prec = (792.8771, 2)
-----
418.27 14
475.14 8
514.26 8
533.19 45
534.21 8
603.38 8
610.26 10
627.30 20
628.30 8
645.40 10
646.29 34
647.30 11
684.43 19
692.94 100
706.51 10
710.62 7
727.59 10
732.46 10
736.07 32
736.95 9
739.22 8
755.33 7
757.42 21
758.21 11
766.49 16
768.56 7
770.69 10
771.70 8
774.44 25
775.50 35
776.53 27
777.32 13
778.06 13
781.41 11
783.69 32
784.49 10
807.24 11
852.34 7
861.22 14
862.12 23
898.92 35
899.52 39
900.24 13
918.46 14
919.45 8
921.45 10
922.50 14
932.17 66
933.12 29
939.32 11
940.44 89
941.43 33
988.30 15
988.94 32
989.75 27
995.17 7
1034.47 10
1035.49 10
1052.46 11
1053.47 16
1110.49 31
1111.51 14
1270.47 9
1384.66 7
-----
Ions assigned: 418.27 y3 +ENR; 533.19 y4 +D; 646.29 y5 +L; 940.44 y7 +FF; 1053.47 y8 +L; 1110.49 y9 +G; 1270.47 y10 +C[+57.0215]; 1384.66 y11 +N; 692.94 y11++; 475.14 b4; 645.40 b6 +GL; 939.32 b8 +FF; 1052.46 b9 +L; 514.26 b5-H2O; 627.30 b6-H2O; 921.45 b8-H2O; 1034.47 b9-H2O; 783.69 prec-H2O++; 534.21 y4 13C; 647.30 y5 13C; 941.43 y7 13C; 1111.51 y9 13C
Hits:
* SINC[+57.0215]GLFFLDENR (confidence 99%)
PTMs: carbamidomethylation on C4
Monoisotopic mass: 1583.7402 Da
Cleavages seen: 8 of 12
Neutral mass: 1583.740 Da
Order not shown by the fragments: S1-I2, E11-R13

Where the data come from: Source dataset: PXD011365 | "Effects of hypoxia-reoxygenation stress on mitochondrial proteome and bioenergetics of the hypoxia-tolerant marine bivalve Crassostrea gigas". organism=Magallana gigas. Cleavage enzyme: trypsin. Fragment m/z values are accurate only to about 0.5.